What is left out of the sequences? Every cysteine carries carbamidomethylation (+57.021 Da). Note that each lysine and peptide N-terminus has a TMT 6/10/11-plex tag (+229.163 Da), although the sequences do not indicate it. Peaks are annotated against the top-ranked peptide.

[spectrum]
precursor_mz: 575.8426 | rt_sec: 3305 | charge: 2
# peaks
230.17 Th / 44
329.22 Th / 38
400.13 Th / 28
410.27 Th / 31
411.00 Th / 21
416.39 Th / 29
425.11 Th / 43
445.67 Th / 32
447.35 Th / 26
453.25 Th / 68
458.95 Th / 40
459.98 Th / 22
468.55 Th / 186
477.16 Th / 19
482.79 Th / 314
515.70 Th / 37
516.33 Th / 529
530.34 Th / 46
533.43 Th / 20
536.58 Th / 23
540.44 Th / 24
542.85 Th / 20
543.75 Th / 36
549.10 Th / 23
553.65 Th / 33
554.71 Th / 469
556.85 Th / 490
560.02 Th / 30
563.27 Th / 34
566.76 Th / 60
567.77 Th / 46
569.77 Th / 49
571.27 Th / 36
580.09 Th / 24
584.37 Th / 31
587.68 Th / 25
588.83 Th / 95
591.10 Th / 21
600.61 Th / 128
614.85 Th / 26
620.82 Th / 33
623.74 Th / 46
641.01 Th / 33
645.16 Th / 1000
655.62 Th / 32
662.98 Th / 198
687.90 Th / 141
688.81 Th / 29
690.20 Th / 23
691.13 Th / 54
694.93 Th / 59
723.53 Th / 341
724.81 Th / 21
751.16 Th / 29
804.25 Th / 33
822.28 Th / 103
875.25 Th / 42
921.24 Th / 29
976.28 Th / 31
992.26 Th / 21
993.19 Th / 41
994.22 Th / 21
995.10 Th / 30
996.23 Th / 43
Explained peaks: 751.16 [y6], 822.28 [y7], 400.13 [b2], 563.27 [b3], 691.13 [b4], 875.25 [b6], 976.28 [b7]
Proposed sequence: VAYQLATR
Estimated probability: 0.90
Alternatives: n/a
Mods: only the fixed ones
Precursor error: -0.2 ppm
Matched intensity: 6%
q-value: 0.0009
Species: Mus musculus
Order not shown by the fragments: L5-A6

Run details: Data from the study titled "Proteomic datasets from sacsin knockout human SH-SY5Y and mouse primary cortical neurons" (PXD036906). The sample was taken from Mus musculus. Cleavage enzyme: trypsin. Precursor fragmentation: CID. Expect fragment mass errors of up to 0.5 m/z.